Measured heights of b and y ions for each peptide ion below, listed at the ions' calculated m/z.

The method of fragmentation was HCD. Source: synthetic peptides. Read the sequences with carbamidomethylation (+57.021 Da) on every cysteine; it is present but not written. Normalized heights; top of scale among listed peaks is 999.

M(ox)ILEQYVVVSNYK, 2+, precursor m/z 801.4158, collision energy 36
[
147.1128 190 (y1)
261.1267 999 (b2)
310.1761 420 (y2)
374.2108 809 (b3)
424.2191 330 (y3)
503.2534 80 (b4)
511.2511 909 (y4)
610.3195 799 (y5)
709.3879 519 (y6)
794.3753 40 (b6)
808.4564 300 (y7)
971.5197 250 (y8)
1099.5782 100 (y9)
1228.6208 190 (y10)
1341.7048 90 (y11)
]

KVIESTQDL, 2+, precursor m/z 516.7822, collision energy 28
[
132.1019 679 (y1)
228.1707 110 (b2)
247.1288 959 (y2)
329.6921 20 (b6^2)
341.2547 460 (b3)
375.1874 130 (y3)
393.7214 20 (b7^2)
451.2349 70 (b8^2)
470.2973 390 (b4)
476.2351 60 (y4)
557.3293 210 (b5)
563.2672 70 (y5)
658.3770 290 (b6)
692.3098 60 (y6)
786.4356 529 (b7)
805.3938 20 (y7)
901.4625 999 (b8)
]

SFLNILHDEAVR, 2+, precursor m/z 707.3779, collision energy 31
[
175.1190 300 (y1)
235.1077 569 (b2)
345.2245 140 (y3)
348.1918 160 (b3)
363.6801 120 (y6^2)
420.2221 50 (y7^2)
462.2347 300 (b4)
474.2671 340 (y4)
476.7642 70 (y8^2)
533.7856 190 (y9^2)
575.3188 190 (b5)
589.2940 300 (y5)
590.3276 420 (y10^2)
663.8619 60 (y11^2)
726.3529 879 (y6)
839.4370 999 (y7)
940.4887 40 (b8)
952.5211 310 (y8)
1066.5640 529 (y9)
1140.5684 50 (b10)
1179.6481 230 (y10)
]

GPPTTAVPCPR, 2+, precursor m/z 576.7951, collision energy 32
[
155.0815 430 (b2)
175.1190 30 (y1)
252.1343 60 (b3)
272.1717 30 (y2)
353.1819 50 (b4)
432.2024 10 (y3)
454.2296 20 (b5)
499.7580 30 (y9^2)
525.2667 40 (b6)
529.2551 450 (y4)
548.2844 120 (y10^2)
624.3351 30 (b7)
628.3235 170 (y5)
699.3607 260 (y6)
800.4083 240 (y7)
901.4560 220 (y8)
998.5088 999 (y9)
]

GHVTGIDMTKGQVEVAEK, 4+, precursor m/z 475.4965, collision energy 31
[
147.1128 470 (y1)
195.0876 609 (b2)
276.1554 240 (y2)
294.1561 380 (b3)
347.1925 519 (y3)
395.2037 170 (b4)
446.2609 569 (y4)
452.2252 999 (b5)
494.2771 280 (y9^2)
544.8010 599 (y10^2)
565.3093 380 (b6)
575.3035 330 (y5)
610.3212 340 (y11^2)
613.3033 90 (b12^2)
667.8347 559 (y12^2)
674.3719 110 (y6)
680.3362 250 (b7)
802.4305 30 (y7)
803.4113 30 (y15^2)
859.4520 629 (y8)
1088.5946 60 (y10)
]

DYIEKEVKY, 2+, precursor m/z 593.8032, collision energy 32
[
182.0812 609 (y1)
279.0975 999 (b2)
310.1761 512 (y2)
392.1816 195 (b3)
409.2445 146 (y3)
454.7580 244 (y7^2)
521.2242 122 (b4)
536.2897 195 (y8^2)
538.2871 171 (y4)
666.3821 366 (y5)
778.3618 487 (b6)
795.4247 634 (y6)
877.4302 317 (b7)
908.5088 414 (y7)
]

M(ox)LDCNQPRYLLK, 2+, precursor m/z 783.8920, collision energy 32
[
147.1128 470 (y1)
260.1969 330 (y2)
261.1267 340 (b2)
373.2809 50 (y3)
376.1537 220 (b3)
516.2235 140 (b8^2)
536.1843 70 (b4)
536.3442 90 (y4)
596.3188 270 (y9^2)
597.7552 280 (b9^2)
653.8323 210 (y10^2)
692.4454 70 (y5)
710.3743 110 (y11^2)
778.2858 100 (b6)
789.4981 999 (y6)
917.5567 210 (y7)
1031.5996 250 (y8)
1191.6302 460 (y9)
1194.5031 70 (b9)
1306.6572 649 (y10)
1419.7413 60 (y11)
1420.6711 130 (b11)
]

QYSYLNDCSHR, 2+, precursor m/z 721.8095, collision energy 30
[
175.1190 185 (y1)
292.1292 185 (b2)
312.1779 65 (y2)
379.1612 130 (b3)
394.6588 43 (y6^2)
399.2099 109 (y3)
451.2009 119 (y7^2)
532.7325 119 (y8^2)
542.2245 43 (b4)
559.2405 348 (y4)
576.2485 206 (y9^2)
657.7802 98 (y10^2)
674.2675 326 (y5)
788.3104 977 (y6)
884.3785 65 (b7)
901.3945 684 (y7)
1064.4578 380 (y8)
1151.4899 999 (y9)
1314.5531 65 (y10)
]

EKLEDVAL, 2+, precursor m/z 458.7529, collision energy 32
[
132.1019 999 (y1)
203.1390 430 (y2)
258.1448 100 (b2)
308.1529 20 (b5^2)
371.2289 90 (b3)
393.2056 30 (b7^2)
500.2715 100 (b4)
615.2985 240 (b5)
714.3668 180 (b6)
785.4039 100 (b7)
]